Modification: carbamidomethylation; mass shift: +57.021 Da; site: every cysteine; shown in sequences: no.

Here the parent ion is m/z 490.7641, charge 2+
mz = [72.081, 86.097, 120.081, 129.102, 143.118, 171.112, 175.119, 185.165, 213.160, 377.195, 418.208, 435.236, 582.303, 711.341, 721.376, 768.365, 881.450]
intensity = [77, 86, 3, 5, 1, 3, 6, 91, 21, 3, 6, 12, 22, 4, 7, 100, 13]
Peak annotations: y6 at 768.365 | a2 at 185.165 | immonium L/I at 86.097 | immonium V at 72.081 | y4 at 582.303 | b2 at 213.160 | y7 at 881.450 | y3 at 435.236 | y3-NH3 at 418.208 | y1 at 175.119 | y5 at 711.341 | internal LG at 171.112 | immonium F at 120.081 | internal LG-CO at 143.118
Proposed sequence: VLGEFPYR
Probability: 99%
PTMs: none | Calculated mass: 979.5127 Da | Error: +0.9 ppm | Intensity explained: 97% | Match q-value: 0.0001 | Taxon: Pseudomonas putida | Measured neutral mass: 979.514 Da | Stretches of unproven order: P6-Y7

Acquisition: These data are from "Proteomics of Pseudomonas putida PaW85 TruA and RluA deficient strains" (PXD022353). Source species: Pseudomonas putida KT2440. Experimental condition: strain: PaW85 (KT2440 isogenic); material: whole cells; genotype: truA deletion; medium: M9 glucose + casamino acids; time: mid-log phase. Proteolysis was carried out with trypsin. Mass spectrometer used: LTQ Orbitrap XL.